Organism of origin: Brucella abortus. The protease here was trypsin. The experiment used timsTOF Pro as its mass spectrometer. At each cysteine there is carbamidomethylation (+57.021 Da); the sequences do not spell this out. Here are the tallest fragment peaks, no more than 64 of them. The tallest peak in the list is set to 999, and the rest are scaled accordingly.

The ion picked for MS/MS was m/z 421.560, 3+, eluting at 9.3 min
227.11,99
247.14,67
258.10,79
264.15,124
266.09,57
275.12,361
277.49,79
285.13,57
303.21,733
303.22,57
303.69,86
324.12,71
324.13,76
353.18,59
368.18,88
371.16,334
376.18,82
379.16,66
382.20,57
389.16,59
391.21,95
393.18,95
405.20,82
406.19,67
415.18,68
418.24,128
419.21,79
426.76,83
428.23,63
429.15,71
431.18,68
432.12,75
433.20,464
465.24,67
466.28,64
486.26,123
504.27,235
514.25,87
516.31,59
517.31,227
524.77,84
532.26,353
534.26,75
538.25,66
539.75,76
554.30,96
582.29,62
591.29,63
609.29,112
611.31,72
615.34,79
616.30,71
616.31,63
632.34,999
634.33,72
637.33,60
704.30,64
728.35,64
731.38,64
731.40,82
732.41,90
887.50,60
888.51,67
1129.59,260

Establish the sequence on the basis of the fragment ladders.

The precursor m/z of 421.560 at charge 3+ translates to a neutral mass of 1261.658 Da.

The y ions, taken from the C-terminus, build up from water plus a proton (19.018):
y2 303.21: +284.19 = a gap consistent with K + R
y3 418.24: +115.03 = D
y4 517.31: +99.07 = V
y5 632.34: +115.03 = D
y6 731.40: +99.06 = V
y(n) 887.50: +156.10 = a gap consistent with R, or G + V
From the last y ion to the whole peptide (MH+): 375.17 = a stretch of undetermined residues

Beginning at a proton (1.007), read the b ions from the N-terminus:
b2 275.12: +274.11 = a mass that would fit H + H
b3 376.18: +101.06 = T
b4 433.20: +57.02 = G
b5 532.26: +99.06 = V

What the steps support is [gap 274.11]TGVVDVD[gap 284.19]; they leave the rest open.

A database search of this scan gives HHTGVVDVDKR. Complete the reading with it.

HH weighs 274.118, for the gap of 274.11.
KR weighs 284.196, for the gap of 284.19.
Peptide mass: 1261.653 Da (calculated).

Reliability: very strong, 99%
Peak assignments: b2 275.12, y2 303.21, b3 376.18, a4 405.20, b4-H2O 415.18, y3 418.24, b4 433.20, y9-NH3++ 486.26, b5-H2O 514.25, y4 517.31, b5 532.26, y10-H2O++ 554.30, y5 632.34, b7-H2O 728.35, y6 731.40, y8 887.50, y8 13C 888.51